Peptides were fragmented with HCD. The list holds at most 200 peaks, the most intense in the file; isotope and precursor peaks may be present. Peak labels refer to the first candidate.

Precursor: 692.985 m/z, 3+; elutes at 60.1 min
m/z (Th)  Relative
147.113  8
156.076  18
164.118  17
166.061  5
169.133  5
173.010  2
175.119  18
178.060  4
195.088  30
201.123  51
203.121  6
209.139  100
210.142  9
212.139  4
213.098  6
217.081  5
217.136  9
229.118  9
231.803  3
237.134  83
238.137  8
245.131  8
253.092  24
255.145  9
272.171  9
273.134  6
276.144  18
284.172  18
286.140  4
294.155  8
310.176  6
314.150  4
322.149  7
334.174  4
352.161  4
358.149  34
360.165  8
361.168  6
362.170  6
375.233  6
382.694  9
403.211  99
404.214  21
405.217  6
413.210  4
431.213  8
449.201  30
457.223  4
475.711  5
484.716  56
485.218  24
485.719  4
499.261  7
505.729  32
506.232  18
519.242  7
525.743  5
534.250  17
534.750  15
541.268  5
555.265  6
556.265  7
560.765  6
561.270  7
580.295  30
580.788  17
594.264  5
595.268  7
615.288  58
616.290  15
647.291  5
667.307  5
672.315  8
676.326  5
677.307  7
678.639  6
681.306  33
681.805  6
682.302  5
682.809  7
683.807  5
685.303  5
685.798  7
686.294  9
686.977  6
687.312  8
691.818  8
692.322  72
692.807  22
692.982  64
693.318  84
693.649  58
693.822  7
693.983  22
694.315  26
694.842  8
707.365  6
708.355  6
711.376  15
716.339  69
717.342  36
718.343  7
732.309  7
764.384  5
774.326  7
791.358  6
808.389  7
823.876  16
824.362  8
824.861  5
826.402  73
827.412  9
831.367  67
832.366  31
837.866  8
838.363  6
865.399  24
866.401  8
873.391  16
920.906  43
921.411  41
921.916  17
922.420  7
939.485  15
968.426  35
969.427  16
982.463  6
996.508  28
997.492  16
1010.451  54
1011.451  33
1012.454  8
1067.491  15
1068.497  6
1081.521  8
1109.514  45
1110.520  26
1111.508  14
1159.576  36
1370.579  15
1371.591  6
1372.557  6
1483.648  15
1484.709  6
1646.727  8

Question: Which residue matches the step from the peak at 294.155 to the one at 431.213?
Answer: The gap is 137.058, which matches histidine (H), residue mass 137.059.

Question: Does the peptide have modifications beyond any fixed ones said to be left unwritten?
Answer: The answer is no.

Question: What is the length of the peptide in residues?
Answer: 18 amino acid residues.

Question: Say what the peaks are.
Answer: 175.119 = y1 +R | 272.171 = y2 +P | 403.211 = y3 +M | 615.288 = y5 +PD | 716.339 = y6 +T | 831.367 = y7 +D | 968.426 = y8 +H | 484.716 = y8^2+ | 1067.491 = y9 +V | 534.250 = y9^2+ | 1370.579 = y12 +GMD | 685.798 = y12^2+ | 1483.648 = y13 +L | 1646.727 = y14 +Y | 823.876 = y14^2+ | 595.268 = y15^3+ +H | 920.906 = y16^2+ +G | 237.134 = b2 +HV | 294.155 = b3 +G | 431.213 = b4 +H | 707.365 = b6 +YL | 764.384 = b7 +G | 382.694 = b7^2+ | 1010.451 = b9 +MD | 505.729 = b9^2+ | 1109.514 = b10 +V | 555.265 = b10^2+ | 681.306 = b12^2+ +HD | 837.866 = b15^2+ +TPD | 255.145 = y2-NH3 | 475.711 = y8-H2O^2+ | 525.743 = y9-NH3^2+ | 276.144 = b3-H2O | 413.210 = b4-H2O | 209.139 = a2 | 1081.521 = a10 | 686.977 = parent-H2O^3+ | 687.312 = parent-NH3^3+ | 692.982 = parent^3+ | 195.088 = internal GH | 217.081 = internal DT | 253.092 = internal HD | 334.174 = internal YLG | 352.161 = internal DVH | 358.149 = internal GHY | 210.142 = a2 iso1 | 238.137 = b2 iso1 | 404.214 = y3 iso1 | 405.217 = y3 iso2 | 485.218 = y8^2+ iso1 | 485.719 = y8^2+ iso2 | 506.232 = b9^2+ iso1 | 534.750 = y9^2+ iso1 | 616.290 = y5 iso1 | 681.805 = b12^2+ iso1 | 682.302 = b12^2+ iso2 | 682.809 = b12^2+ iso3 | 686.294 = y12^2+ iso1 | 693.318 = parent^3+ iso1 | 693.649 = parent^3+ iso2 | 693.983 = parent^3+ iso3 | 717.342 = y6 iso1 | 718.343 = y6 iso2 | 832.366 = y7 iso1 | 838.363 = b15^2+ iso1 | 921.411 = y16^2+ iso1 | 921.916 = y16^2+ iso2 | 922.420 = y16^2+ iso3 | 969.427 = y8 iso1 | 1011.451 = b9 iso1 | 1012.454 = b9 iso2 | 1068.497 = y9 iso1 | 1110.520 = b10 iso1 | 1371.591 = y12 iso1

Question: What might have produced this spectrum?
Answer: HVGHYLGMDVHDTPDMPR
Reliability: 0.99